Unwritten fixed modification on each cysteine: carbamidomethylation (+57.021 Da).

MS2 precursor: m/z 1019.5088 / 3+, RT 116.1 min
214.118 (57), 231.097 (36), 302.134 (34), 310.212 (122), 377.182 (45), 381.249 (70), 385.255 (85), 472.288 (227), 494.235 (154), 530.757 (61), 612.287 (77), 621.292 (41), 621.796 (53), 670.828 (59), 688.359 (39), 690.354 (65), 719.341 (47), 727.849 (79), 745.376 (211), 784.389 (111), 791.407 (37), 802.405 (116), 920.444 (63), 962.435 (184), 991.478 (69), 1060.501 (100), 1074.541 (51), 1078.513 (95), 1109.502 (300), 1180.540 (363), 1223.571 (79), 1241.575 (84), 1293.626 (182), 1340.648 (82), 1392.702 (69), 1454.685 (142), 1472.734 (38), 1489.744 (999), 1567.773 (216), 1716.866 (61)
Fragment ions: 1489.744 y13; 1180.540 y10; 1109.502 y9; 472.288 y4; 1567.773 b14; 745.376 y13^2; 962.435 y8; 1293.626 y11; 494.235 b4; 1454.685 b13; 310.212 internal IPV; 802.405 y7; 784.389 b14^2; 1060.501 b10-H2O; 1078.513 b10; 385.255 y3; 1241.575 b11; 1340.648 b12; 727.849 b13^2; 1223.571 b11-H2O; 612.287 b11-H2O^2; 381.249 internal PVIA; 991.478 b9; 1392.702 y12; 690.354 b6; 920.444 b8; 530.757 b10-H2O^2; 1716.866 y15; 670.828 b12^2; 214.118 internal VN; 621.796 b11^2 13C; 719.341 b13-NH3^2; 377.182 internal YVN; 621.292 b11^2; 688.359 y6; 791.407 b7; 231.097 internal TE; 302.134 internal TEA
Hits:
1. IDHQPVTEASYVNIPVIAFCNTDSPLR	0.99
Formula: C135H210N36O43S | Theoretical neutral mass: 3055.5073 Da | Error: -0.9 ppm | Explained intensity: 98% | Bonds covered: 19 of 26 | Source protein: Small ribosomal subunit protein uS2 (v1g198553, A7RKS5) | Location: 129-155 | Neutral mass: 3055.505 Da | Residues the ladder does not order: I1-Q4, P5-V6, T22-D23, P25-R27

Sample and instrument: Organism(s): Nematostella vectensis. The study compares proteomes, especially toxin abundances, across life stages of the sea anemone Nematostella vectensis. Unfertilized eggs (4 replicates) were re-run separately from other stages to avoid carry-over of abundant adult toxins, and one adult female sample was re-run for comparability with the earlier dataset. Enzyme: trypsin. How were the spectra acquired? On Q Exactive, using HCD.